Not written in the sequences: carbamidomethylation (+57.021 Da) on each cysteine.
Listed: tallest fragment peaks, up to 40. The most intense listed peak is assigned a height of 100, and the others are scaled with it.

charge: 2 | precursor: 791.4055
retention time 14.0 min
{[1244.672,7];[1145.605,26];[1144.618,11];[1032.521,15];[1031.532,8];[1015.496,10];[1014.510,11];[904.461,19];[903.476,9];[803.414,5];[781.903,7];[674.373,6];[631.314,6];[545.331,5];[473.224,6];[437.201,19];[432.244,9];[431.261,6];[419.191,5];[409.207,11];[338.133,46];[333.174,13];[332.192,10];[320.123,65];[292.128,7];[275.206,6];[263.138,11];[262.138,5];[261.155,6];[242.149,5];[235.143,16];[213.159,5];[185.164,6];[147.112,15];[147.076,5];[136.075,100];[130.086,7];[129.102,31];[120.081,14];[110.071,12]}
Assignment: SSYVLQTEELVAN[+0.9840]K
Probability: 99%
Modified residues: deamidation on N13
Monoisotopic mass: 1580.7934 Da
Precursor mass error: +1.9 ppm
Explained intensity: 83%
Source protein: Semenogelin-1 (SEMG1, P04279)
Position in protein: 192-205
Species: Homo sapiens
Residues whose order the peaks leave open: S1-Y3
Peak identities: y1-H2O (129.102), y1-NH3 (130.086), Imm-Y (136.075), a2 (147.076), y1 (147.112), internal VL-CO (185.164), internal VL (213.159), internal YV-CO (235.143), internal LQ (242.149), y2 (262.138), internal YV (263.138), b3-H2O (320.123), y3 (333.174), b3 (338.133), a4 (409.207), b4-H2O (419.191), y4 (432.244), b4 (437.201), internal TEEL (473.224), y5 (545.331), y6 (674.373), y7 (803.414), y8 (904.461), y9-H2O (1014.510), y9-NH3 (1015.496), y9 (1032.521), y10 (1145.605), y11 (1244.672)

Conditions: The biological material was derived from Homo sapiens. Synthetic kallikrein peptides and digested biological samples (seminal plasma, sweat) analysed on Q Exactive Plus; KLK4 immunoenrichment of seminal plasma. Sample details: material: seminal plasma. Fragmentation | HCD.